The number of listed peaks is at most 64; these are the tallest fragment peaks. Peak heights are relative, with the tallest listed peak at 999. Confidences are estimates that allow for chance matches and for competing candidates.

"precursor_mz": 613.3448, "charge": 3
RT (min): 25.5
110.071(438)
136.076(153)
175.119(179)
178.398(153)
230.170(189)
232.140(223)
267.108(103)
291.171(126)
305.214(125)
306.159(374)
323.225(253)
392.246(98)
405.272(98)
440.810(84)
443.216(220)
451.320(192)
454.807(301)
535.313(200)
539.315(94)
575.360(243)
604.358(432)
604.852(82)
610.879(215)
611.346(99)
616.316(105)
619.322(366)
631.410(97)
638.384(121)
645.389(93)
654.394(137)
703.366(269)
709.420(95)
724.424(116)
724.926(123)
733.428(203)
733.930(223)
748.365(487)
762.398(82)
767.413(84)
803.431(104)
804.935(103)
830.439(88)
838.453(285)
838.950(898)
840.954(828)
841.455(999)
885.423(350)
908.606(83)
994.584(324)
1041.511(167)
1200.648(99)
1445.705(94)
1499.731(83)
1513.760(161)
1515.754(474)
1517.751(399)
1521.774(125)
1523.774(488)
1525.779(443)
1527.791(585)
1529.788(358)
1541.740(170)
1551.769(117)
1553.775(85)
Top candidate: no peptide assigned

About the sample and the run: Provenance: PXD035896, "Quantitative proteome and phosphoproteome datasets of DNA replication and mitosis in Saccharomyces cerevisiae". In terms of species, the sample is from Saccharomyces cerevisiae. Experimental condition: strain: W303; material: cells; genotype: wild type; medium: YEPD (yeast extract, peptone, glucose); method: TMT isobaric labelling. Enzyme used for proteolysis: trypsin. Fragmentation used: HCD.